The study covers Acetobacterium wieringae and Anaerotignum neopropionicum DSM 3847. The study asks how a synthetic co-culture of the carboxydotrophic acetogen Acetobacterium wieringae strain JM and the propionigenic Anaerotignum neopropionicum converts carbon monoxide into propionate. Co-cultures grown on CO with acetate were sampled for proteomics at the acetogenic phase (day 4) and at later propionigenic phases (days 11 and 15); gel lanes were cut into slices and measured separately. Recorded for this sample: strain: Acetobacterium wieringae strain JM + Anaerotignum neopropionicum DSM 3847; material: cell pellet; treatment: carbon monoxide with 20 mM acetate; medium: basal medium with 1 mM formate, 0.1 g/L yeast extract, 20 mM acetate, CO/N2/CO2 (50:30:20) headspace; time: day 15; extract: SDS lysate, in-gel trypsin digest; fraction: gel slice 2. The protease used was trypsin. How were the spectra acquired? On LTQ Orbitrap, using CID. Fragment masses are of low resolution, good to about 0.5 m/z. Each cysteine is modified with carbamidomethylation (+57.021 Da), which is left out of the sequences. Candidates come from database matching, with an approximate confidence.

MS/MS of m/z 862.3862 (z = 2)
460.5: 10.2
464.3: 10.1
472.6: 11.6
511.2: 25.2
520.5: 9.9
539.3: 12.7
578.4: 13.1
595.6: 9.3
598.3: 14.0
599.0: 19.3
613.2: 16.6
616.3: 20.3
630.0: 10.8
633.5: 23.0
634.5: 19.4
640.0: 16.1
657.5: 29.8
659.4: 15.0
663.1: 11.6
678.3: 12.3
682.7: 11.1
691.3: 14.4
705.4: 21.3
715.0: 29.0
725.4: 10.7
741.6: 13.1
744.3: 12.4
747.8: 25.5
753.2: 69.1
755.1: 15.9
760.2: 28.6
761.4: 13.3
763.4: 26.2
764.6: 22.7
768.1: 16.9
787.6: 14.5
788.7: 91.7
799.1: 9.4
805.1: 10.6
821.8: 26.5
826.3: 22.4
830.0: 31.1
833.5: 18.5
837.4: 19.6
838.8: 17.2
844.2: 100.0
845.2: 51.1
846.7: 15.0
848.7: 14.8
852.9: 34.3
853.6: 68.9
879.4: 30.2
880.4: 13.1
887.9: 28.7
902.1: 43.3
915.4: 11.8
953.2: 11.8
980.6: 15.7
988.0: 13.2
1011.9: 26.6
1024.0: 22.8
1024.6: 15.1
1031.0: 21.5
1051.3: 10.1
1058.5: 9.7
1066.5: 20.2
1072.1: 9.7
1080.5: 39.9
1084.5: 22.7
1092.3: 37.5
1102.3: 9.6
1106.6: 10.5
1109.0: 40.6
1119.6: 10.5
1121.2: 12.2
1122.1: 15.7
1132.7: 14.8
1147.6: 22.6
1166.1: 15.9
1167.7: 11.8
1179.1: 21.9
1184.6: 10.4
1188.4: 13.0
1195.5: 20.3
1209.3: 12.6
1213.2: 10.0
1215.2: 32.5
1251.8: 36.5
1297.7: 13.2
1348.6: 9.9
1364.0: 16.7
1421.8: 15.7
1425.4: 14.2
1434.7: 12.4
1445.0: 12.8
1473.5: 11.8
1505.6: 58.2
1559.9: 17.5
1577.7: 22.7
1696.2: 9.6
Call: VQALVEMMEANM(+15.99)AAAE
Est. probability: 90%
Lower-ranked matches: VQALVEMM(+15.99)EANMAAAE (5%)
Too few site-determining ions to place the modification firmly.
Mods: oxidation on M12
Calculated mass: 1722.7627 Da
Intensity explained: 14%
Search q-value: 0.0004
Protein: R-phenyllactate dehydratase subunit alpha (fldB, A0A136WE19)
Location: 407-422
Observed mass: 1722.758 Da
Ions assigned (first sequence): b7-H2O = 753.2, precursor-H2O^2+ = 853.6, b14 = 1505.6, b5 = 511.2, y10 or b10-H2O = 1084.5, y13 = 1425.4, b13 = 1434.7, y9 = 953.2, y11 = 1213.2, b10 = 1102.3